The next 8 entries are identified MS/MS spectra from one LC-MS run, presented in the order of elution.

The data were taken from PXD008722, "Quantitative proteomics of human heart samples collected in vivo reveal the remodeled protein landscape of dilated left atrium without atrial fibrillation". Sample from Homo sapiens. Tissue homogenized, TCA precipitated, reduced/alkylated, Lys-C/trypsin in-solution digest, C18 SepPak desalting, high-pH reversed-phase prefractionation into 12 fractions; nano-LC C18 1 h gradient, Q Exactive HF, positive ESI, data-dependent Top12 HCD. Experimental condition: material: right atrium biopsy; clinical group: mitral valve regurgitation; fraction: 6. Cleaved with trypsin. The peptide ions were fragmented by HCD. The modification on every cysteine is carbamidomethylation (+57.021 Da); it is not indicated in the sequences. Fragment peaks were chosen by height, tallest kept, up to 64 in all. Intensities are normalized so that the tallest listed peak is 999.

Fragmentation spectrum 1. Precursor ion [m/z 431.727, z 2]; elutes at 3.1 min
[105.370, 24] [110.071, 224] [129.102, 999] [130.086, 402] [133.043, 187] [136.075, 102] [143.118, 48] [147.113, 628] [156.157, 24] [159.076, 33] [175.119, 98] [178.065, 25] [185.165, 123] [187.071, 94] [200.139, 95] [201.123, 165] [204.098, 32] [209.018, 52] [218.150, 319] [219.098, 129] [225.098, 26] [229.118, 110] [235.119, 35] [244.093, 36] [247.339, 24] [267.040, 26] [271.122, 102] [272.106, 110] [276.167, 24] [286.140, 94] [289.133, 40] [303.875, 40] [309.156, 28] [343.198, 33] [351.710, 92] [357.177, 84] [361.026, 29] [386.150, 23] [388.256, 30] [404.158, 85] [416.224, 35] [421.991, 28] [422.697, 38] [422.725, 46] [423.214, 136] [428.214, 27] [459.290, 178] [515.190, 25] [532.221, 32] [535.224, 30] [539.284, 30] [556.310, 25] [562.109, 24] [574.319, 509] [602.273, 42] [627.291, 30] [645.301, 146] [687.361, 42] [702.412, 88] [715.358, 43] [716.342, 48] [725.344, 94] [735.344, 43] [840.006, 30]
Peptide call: CKDAGLAK
Estimated probability: 99%
What each peak is: 147.11: y1 | 218.15: y2 | 388.26: y4 | 459.29: y5 | 574.32: y6 | 702.41: y7 | 351.71: y7^2 | 289.13: b2 | 404.16: b3 | 532.22: b5 | 645.30: b6 | 716.34: b7 | 129.10: y1-H2O | 130.09: y1-NH3 | 200.14: y2-H2O | 201.12: y2-NH3 | 556.31: y6-H2O | 343.20: y7-NH3^2 | 271.12: b2-H2O | 272.11: b2-NH3 | 386.15: b3-H2O | 515.19: b5-NH3 | 627.29: b6-H2O | 133.04: a1 | 422.73: precursor-H2O^2 | 423.21: precursor-NH3^2 | 159.08: int DA-CO | 187.07: int DA | 244.09: int DAG | 357.18: int DAGL

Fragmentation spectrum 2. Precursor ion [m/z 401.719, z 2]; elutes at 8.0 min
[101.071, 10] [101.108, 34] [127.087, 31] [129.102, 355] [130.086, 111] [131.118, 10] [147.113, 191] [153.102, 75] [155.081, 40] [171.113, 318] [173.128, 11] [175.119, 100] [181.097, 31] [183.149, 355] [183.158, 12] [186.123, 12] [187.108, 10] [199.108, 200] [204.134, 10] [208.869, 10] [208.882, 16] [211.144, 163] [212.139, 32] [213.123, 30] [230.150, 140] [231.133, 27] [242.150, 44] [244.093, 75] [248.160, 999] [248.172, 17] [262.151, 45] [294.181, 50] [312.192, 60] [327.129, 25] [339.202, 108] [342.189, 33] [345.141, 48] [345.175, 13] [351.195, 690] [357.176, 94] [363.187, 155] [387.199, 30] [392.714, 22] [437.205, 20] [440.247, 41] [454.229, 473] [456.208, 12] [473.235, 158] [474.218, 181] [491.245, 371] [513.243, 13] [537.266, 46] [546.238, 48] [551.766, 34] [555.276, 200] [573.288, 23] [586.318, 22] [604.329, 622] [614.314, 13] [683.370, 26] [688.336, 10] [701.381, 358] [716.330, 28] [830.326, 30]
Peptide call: TPIQDTK
Estimated probability: 99%
What each peak is: 147.11: y1 | 248.16: y2 | 363.19: y3 | 491.25: y4 | 604.33: y5 | 701.38: y6 | 351.20: y6^2 | 199.11: b2 | 312.19: b3 | 440.25: b4 | 555.28: b5 | 129.10: y1-H2O | 130.09: y1-NH3 | 230.15: y2-H2O | 231.13: y2-NH3 | 345.18: y3-H2O | 473.24: y4-H2O | 474.22: y4-NH3 | 586.32: y5-H2O | 683.37: y6-H2O | 342.19: y6-H2O^2 | 181.10: b2-H2O | 294.18: b3-H2O | 537.27: b5-H2O | 171.11: a2 | 392.71: precursor-H2O^2 | 183.15: int PI-CO | 211.14: int PI | 242.15: int IQ | 244.09: int QD | 327.13: int QDT-H2O | 339.20: int PIQ | 345.14: int QDT | 357.18: int IQD | 454.23: int PIQD | 101.07: immonium Q | 101.11: immonium K

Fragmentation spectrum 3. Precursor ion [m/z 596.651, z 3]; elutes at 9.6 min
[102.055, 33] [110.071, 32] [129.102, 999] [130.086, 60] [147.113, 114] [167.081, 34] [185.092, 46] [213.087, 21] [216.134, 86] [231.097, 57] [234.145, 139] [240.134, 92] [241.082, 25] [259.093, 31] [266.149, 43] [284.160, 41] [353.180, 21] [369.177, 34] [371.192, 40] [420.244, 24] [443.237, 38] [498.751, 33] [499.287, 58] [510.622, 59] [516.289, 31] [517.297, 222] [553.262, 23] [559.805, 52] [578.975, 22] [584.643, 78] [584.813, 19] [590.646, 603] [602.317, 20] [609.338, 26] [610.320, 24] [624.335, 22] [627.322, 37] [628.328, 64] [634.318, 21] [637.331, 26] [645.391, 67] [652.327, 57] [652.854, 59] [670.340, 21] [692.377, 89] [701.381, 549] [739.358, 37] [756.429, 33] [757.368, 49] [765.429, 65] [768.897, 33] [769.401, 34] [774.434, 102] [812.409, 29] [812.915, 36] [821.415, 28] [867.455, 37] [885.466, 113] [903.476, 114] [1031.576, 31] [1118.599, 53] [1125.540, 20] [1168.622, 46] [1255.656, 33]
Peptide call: EEKPSVSKEEKPSVSK
Estimated probability: 99%
What each peak is: 147.11: y1 | 234.15: y2 | 420.24: y4 | 517.30: y5 | 645.39: y6 | 774.43: y7 | 903.48: y8 | 1031.58: y9 | 516.29: y9^2 | 1118.60: y10 | 559.81: y10^2 | 609.34: y11^2 | 652.85: y12^2 | 701.38: y13^2 | 765.43: y14^2 | 510.62: y14^3 | 259.09: b2 | 670.34: b6 | 757.37: b7 | 885.47: b8 | 443.24: b8^2 | 821.42: b15^2 | 129.10: y1-H2O | 130.09: y1-NH3 | 216.13: y2-H2O | 499.29: y5-H2O | 756.43: y7-H2O | 692.38: y13-H2O^2 | 241.08: b2-H2O | 369.18: b3-H2O | 185.09: b3-H2O^2 | 553.26: b5-H2O | 652.33: b6-H2O | 739.36: b7-H2O | 867.46: b8-H2O | 498.75: b9-H2O^2 | 1125.54: b10-H2O | 627.32: b11-H2O^2 | 768.90: b14-H2O^2 | 812.41: b15-H2O^2 | 102.06: a1 | 231.10: a2 | 590.65: precursor-H2O^3 | 266.15: int PSV-H2O | 284.16: int PSV | 371.19: int PSVS | 628.33: int PSVSKE | 769.40: b14-H2O^2+i | 812.92: b15-H2O^2+i

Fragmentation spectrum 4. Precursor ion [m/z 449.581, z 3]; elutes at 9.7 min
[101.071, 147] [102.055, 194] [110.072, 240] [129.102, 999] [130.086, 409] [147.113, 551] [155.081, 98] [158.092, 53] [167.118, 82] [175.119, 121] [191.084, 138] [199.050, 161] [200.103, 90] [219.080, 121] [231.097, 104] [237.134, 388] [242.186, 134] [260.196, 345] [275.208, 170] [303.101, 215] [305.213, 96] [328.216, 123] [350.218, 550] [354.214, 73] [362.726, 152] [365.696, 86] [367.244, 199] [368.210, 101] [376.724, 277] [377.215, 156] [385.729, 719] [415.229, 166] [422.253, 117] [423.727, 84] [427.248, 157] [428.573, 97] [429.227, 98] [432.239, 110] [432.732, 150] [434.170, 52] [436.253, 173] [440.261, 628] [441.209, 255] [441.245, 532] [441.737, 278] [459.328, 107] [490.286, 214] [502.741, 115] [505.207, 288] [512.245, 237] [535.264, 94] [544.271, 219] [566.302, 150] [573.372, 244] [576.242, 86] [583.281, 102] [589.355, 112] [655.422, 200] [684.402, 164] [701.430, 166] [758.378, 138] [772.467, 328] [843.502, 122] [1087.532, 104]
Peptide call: SKREQEVTELK
Estimated probability: 99%
What each peak is: 147.11: y1 | 260.20: y2 | 490.29: y4 | 589.36: y5 | 423.73: y7^2 | 566.30: y9^2 | 758.38: b6 | 429.23: b7^2 | 1087.53: b9 | 544.27: b9^2 | 129.10: y1-H2O | 130.09: y1-NH3 | 242.19: y2-H2O | 237.13: y4-NH3^2 | 535.26: b9-H2O^2 | 101.07: immonium Q | 102.06: immonium E
Probable co-eluting peptide: M[Oxidation]ATNAAAQNAIKK [z=3] - 219.08: b2 | 275.21: y2 | 434.17: b4 | 459.33: y4 | 505.21: b5 | 573.37: y5 | 576.24: b6 | 701.43: y6 | 772.47: y7 | 843.50: y8

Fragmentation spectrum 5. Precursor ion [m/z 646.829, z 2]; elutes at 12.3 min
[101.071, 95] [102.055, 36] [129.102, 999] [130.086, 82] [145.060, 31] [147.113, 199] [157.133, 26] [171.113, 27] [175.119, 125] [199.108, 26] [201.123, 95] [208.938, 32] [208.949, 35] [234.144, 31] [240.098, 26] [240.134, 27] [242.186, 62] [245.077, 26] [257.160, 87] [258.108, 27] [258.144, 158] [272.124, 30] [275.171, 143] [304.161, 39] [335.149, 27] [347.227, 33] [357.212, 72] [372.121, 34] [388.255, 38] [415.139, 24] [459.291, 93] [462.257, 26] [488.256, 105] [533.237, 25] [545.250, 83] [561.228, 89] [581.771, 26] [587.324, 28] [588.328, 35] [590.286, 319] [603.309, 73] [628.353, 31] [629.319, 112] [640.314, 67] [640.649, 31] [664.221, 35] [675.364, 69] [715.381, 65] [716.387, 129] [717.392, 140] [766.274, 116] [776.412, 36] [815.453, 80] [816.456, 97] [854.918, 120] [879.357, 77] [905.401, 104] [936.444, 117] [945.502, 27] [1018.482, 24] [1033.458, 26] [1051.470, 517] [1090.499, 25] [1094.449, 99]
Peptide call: IKDCTTDALQK
Estimated probability: 99%
What each peak is: 147.11: y1 | 275.17: y2 | 388.26: y3 | 459.29: y4 | 675.36: y6 | 776.41: y7 | 936.44: y8 | 1051.47: y9 | 590.29: y10^2 | 242.19: b2 | 357.21: b3 | 905.40: b8 | 1018.48: b9 | 129.10: y1-H2O | 130.09: y1-NH3 | 257.16: y2-H2O | 258.14: y2-NH3 | 1033.46: y9-H2O | 581.77: y10-NH3^2 | 101.07: immonium Q

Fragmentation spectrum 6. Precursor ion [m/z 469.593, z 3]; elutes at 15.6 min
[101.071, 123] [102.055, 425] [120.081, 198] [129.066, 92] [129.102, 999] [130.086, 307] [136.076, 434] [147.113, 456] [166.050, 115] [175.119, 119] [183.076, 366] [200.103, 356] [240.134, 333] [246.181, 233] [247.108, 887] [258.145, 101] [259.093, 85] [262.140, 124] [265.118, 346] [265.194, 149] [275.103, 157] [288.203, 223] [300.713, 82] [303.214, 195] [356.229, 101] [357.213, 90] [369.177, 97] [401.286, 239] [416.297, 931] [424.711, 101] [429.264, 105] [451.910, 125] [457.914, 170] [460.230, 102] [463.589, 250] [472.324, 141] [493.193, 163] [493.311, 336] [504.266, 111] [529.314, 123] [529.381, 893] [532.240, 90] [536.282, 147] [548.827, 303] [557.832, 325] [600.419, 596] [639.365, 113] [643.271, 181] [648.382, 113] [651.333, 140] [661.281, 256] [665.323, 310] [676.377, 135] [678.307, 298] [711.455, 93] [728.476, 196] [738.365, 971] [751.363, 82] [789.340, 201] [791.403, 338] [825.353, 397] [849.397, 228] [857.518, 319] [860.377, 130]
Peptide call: EYEKEQALIRK
Estimated probability: 99%
What each peak is: 147.11: y1 | 303.21: y2 | 416.30: y3 | 529.38: y4 | 265.19: y4^2 | 600.42: y5 | 300.71: y5^2 | 728.48: y6 | 857.52: y7 | 429.26: y7^2 | 493.31: y8^2 | 557.83: y9^2 | 639.37: y10^2 | 129.10: y1-H2O | 130.09: y1-NH3 | 711.46: y6-NH3 | 356.23: y6-NH3^2 | 548.83: y9-H2O^2 | 275.10: b2-H2O | 532.24: b4-H2O | 661.28: b5-H2O | 789.34: b6-H2O | 860.38: b7-H2O | 102.06: a1 | 265.12: a2 | 463.59: precursor-H2O^3 | 200.10: int QA | 240.13: int EK-H2O | 258.15: int EK | 101.07: immonium Q | 136.08: immonium Y

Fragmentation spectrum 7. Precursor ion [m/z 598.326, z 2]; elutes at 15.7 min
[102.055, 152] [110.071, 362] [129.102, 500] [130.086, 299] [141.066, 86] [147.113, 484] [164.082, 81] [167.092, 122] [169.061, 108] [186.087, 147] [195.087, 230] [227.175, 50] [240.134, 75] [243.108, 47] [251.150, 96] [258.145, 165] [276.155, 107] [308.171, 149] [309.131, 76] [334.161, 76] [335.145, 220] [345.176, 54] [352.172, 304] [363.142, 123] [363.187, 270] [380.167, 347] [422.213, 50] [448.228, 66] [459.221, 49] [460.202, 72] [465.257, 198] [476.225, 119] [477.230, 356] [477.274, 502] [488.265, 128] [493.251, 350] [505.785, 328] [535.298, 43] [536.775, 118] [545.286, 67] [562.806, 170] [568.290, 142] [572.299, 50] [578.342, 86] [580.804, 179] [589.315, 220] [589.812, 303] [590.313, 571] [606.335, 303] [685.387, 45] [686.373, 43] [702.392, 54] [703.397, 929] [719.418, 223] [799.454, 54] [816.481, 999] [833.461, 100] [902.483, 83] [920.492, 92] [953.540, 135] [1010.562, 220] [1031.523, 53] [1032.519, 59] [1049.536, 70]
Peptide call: ANGHLLLNSEK
Estimated probability: 99%
What each peak is: 147.11: y1 | 276.16: y2 | 363.19: y3 | 477.23: y4 | 590.31: y5 | 703.40: y6 | 816.48: y7 | 953.54: y8 | 477.27: y8^2 | 1010.56: y9 | 505.79: y9^2 | 562.81: y10^2 | 186.09: b2 | 243.11: b3 | 380.17: b4 | 493.25: b5 | 606.34: b6 | 719.42: b7 | 833.46: b8 | 920.49: b9 | 1049.54: b10 | 129.10: y1-H2O | 130.09: y1-NH3 | 258.15: y2-H2O | 345.18: y3-H2O | 459.22: y4-H2O | 460.20: y4-NH3 | 572.30: y5-H2O | 685.39: y6-H2O | 686.37: y6-NH3 | 799.45: y7-NH3 | 169.06: b2-NH3 | 363.14: b4-NH3 | 476.23: b5-NH3 | 702.39: b7-NH3 | 902.48: b9-H2O | 1031.52: b10-H2O | 1032.52: b10-NH3 | 352.17: a4 | 465.26: a5 | 578.34: a6 | 589.32: precursor-H2O^2 | 589.81: precursor-NH3^2 | 167.09: int GH-CO | 195.09: int GH | 227.18: int LL | 251.15: int HL | 308.17: int GHL | 309.13: int NGH | 422.21: int NGHL | 102.06: immonium E | 110.07: immonium H

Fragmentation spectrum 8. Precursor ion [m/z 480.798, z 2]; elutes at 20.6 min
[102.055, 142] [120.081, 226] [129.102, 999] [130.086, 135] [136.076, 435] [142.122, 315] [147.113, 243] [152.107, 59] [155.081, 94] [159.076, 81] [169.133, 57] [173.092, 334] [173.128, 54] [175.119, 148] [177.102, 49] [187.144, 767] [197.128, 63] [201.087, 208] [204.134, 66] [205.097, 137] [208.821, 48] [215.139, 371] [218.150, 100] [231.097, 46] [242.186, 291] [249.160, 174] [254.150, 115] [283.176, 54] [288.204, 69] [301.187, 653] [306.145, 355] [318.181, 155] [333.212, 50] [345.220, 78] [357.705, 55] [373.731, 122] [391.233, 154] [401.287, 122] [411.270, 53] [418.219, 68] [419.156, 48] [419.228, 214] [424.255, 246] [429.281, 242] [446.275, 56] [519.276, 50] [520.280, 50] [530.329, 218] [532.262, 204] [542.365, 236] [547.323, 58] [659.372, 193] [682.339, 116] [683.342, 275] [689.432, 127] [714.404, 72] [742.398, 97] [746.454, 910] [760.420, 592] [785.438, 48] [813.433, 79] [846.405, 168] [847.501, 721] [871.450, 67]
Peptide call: ITGFLKPGK
Estimated probability: 99%
What each peak is: 147.11: y1 | 204.13: y2 | 301.19: y3 | 429.28: y4 | 542.37: y5 | 689.43: y6 | 345.22: y6^2 | 746.45: y7 | 373.73: y7^2 | 847.50: y8 | 424.26: y8^2 | 215.14: b2 | 419.23: b4 | 129.10: y1-H2O | 130.09: y1-NH3 | 283.18: y3-H2O | 411.27: y4-H2O | 197.13: b2-H2O | 254.15: b3-H2O | 187.14: a2 | 391.23: a4 | 155.08: int PG | 159.08: int TG | 177.10: int GF-CO | 205.10: int GF | 242.19: int LK | 306.15: int TGF | 318.18: int GFL | 446.28: int GFLK | 120.08: immonium F
Probable co-eluting peptide: NFRNPLAK [z=2] - 218.15: y2 | 418.22: b3 | 532.26: b4 | 742.40: b6 | 813.43: b7